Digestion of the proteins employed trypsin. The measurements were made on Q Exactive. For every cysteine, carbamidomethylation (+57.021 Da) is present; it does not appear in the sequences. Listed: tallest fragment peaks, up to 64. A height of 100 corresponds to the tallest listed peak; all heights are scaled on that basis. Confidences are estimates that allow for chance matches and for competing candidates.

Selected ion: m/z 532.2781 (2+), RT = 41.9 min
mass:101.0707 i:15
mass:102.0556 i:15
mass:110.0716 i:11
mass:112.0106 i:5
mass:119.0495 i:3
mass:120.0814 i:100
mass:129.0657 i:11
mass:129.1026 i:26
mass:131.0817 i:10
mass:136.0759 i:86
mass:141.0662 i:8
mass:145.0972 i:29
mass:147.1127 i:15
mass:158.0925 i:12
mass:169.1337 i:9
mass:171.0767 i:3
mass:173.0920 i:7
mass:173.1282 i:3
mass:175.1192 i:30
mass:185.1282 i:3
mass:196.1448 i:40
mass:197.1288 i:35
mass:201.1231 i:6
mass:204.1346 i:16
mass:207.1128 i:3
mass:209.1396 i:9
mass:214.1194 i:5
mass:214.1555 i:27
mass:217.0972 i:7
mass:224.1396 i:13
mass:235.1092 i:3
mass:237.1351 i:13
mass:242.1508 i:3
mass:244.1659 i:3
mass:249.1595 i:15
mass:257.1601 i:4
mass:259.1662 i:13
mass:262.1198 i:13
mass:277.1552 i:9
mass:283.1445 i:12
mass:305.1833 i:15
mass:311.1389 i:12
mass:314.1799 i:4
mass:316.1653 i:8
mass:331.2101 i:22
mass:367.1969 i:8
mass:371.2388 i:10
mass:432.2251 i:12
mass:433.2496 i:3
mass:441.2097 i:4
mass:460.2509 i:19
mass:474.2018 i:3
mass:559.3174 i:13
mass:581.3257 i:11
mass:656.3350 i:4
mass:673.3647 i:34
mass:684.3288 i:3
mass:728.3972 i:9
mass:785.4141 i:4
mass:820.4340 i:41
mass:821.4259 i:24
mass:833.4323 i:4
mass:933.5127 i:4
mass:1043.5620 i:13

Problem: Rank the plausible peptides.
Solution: TAYFYITGK, probability 99%

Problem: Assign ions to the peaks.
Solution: 120.0814 Imm-F, 129.1026 y1-H2O+, 136.0759 Imm-Y, 145.0972 a2+, 147.1127 y1+, 173.0920 b2+, 201.1231 y4-NH3++, 204.1346 y2+, 305.1833 y3+, 474.2018 int YFY, 581.3257 y5+, 728.3972 y6+

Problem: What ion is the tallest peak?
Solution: At m/z 120.0814 the ion is Imm-F, which denotes the immonium ion of phenylalanine.

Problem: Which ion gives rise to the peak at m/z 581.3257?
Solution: m/z 581.3257 is assigned as y5+, that is, the last 5 residues (YITGK), charge 1+.